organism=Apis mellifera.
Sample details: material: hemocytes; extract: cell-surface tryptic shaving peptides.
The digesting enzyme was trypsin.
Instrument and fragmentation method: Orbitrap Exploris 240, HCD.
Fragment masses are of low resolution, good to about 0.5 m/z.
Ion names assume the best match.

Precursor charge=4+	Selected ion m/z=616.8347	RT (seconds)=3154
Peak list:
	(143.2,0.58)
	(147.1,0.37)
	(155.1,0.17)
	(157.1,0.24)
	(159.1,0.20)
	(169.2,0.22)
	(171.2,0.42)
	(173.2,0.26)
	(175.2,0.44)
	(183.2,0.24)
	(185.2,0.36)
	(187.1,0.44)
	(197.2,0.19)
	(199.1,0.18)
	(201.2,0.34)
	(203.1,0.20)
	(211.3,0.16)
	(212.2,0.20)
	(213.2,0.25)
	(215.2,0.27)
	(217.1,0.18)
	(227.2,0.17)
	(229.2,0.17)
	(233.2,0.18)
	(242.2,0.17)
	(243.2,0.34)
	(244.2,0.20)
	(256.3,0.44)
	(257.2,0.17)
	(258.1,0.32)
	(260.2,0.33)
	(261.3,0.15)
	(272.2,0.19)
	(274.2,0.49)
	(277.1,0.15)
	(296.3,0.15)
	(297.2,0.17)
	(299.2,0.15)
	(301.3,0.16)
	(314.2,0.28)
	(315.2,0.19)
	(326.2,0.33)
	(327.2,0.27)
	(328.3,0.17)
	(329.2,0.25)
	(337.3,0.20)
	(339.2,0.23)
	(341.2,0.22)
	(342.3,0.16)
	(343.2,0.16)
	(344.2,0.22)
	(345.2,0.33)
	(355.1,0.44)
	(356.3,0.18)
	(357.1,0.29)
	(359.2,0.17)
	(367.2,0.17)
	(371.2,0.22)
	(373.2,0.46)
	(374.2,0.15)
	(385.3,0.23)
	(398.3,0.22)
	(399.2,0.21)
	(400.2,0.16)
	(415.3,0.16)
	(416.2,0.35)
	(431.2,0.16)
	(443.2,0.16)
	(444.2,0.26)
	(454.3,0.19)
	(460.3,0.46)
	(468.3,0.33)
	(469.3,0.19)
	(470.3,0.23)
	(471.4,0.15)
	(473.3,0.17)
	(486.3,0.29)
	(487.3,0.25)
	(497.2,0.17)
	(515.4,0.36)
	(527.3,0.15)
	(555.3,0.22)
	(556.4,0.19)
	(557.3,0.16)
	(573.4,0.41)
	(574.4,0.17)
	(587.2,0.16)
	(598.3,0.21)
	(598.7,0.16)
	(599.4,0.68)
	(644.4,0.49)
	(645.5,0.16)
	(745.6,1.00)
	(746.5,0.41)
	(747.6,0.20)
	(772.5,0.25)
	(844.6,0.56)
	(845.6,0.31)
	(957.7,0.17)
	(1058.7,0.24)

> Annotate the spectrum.
| m/z | ion |
|---|---|
| 147.1 | y1 |
| 260.2 | y2 |
| 460.3 | y4 |
| 573.4 | y5 |
| 644.4 | y6 |
| 745.6 | y7 |
| 844.6 | y8 |
| 957.7 | y9 |
| 1058.7 | y10 |
| 171.2 | b2 |
| 258.1 | b3 |
| 444.2 | b5 |
| 515.4 | b6 |
| 242.2 | y2-18 |
| 355.1 | b4-18 |
| 143.2 | a2 |
| 187.1 | y3^2 or b4^2 |
| 373.2 | b4 or y3 |
| 574.4 | y5 13C |
| 645.5 | y6 13C |
| 746.5 | y7 13C |
| 845.6 | y8 13C |

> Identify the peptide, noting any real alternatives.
{"AVSDAAAGEYASAIETLVTAISLIK": "99%"}